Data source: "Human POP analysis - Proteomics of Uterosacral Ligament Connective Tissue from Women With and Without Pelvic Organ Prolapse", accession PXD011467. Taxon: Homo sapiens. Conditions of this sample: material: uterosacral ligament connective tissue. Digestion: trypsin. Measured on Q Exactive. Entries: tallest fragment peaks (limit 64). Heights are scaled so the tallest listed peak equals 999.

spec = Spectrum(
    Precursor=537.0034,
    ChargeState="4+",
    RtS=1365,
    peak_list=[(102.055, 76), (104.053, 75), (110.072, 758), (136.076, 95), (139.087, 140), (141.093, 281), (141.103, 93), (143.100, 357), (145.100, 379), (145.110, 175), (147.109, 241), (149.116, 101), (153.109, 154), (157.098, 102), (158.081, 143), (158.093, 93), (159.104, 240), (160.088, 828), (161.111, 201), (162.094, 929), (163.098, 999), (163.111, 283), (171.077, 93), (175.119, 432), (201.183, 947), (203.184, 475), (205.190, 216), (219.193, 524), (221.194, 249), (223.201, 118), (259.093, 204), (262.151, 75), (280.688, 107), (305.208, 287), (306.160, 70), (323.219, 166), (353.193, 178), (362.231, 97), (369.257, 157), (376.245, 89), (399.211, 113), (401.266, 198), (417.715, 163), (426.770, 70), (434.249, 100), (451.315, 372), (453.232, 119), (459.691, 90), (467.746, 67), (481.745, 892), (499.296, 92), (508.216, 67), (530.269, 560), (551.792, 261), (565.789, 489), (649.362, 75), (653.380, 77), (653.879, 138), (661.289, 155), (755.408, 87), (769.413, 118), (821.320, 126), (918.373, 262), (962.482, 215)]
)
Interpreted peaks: 481.745 = b6++ | 110.072 = immonium H | 530.269 = b7++ | 565.789 = b8++ | 175.119 = y1 | 918.373 = y7 | 962.482 = b6 | 353.193 = b3++ | 417.715 = b4++ | 661.289 = y5 | 821.320 = y6 | 453.232 = b5++ | 399.211 = y3 | 434.249 = b1 | 158.093 = y1-NH3 | 459.691 = y7++ | 102.055 = immonium E | 104.053 = immonium M | 262.151 = y2 | 508.216 = y8++
Possible identities: {"(+304.21)-ERDEAGPAPPC(+57.02)MMHSR": "secure"}
Mods: an iTRAQ 8-plex tag on the N-terminus and carbamidomethylation on C11
Chemical formula: C80[13C]7H141N28[15N]O28S3
Explained intensity: 31%
Bond coverage: 13 of 15
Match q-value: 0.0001
Order not shown by the fragments: R2-D3